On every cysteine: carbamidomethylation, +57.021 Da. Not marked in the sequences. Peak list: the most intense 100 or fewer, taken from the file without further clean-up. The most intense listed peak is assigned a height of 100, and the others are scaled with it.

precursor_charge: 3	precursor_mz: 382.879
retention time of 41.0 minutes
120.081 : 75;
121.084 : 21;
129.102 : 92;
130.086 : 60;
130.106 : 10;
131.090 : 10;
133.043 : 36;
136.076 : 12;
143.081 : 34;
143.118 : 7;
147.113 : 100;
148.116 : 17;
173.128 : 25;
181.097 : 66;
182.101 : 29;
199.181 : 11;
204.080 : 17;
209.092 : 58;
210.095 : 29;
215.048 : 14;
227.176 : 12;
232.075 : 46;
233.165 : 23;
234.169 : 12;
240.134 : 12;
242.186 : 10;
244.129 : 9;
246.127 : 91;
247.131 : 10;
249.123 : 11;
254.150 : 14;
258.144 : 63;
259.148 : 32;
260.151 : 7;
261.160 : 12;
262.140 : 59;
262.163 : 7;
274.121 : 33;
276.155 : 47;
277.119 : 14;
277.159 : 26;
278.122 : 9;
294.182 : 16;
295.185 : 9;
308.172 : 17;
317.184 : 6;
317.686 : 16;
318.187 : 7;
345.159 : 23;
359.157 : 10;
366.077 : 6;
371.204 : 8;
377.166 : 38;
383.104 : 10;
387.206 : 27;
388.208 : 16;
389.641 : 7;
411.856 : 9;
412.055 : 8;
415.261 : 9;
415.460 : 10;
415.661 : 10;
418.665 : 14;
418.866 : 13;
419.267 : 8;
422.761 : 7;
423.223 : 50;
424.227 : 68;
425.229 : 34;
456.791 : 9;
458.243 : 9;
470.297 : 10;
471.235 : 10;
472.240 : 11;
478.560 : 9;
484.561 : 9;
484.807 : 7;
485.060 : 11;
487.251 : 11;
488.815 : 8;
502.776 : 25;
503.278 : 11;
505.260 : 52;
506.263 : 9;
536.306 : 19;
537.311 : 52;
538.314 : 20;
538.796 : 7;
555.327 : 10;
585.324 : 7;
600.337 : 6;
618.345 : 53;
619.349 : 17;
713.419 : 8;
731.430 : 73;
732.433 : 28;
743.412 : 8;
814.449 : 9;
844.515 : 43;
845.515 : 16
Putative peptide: AACLLIKDDK (99%)
Modifications: only the fixed ones; Formula: C49H87N13O16S; Share of listed intensity explained: 40%; Cleavages seen: 8 of 9; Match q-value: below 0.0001
Peak labels:
- 129.102: y1-H2O
- 130.086: y1-NH3
- 130.106: y1-H2O M+1
- 131.090: y1-NH3 M+1
- 133.043: immonium C(cam)
- 143.081: b2
- 147.113: y1
- 148.116: y1 M+1
- 244.129: y2-H2O
- 262.140: y2
- 345.159: internal ACL
- 359.157: y3-H2O
- 377.166: y3
- 387.206: internal CLL
- 388.208: internal CLL M+1
- 422.761: y7++
- 458.243: internal ACLL
- 470.297: internal LIKD
- 472.240: internal IKDD
- 487.251: y4-H2O
- 502.776: y8++
- 503.278: y8++ M+1
- 505.260: y4
- 506.263: y4 M+1
- 600.337: y5-H2O
- 618.345: y5
- 619.349: y5 M+1
- 713.419: y6-H2O
- 731.430: y6
- 732.433: y6 M+1
- 844.515: y7
- 845.515: y7 M+1

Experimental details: Protease used: trypsin. MS/MS on Orbitrap Exploris 480, fragmentation by HCD.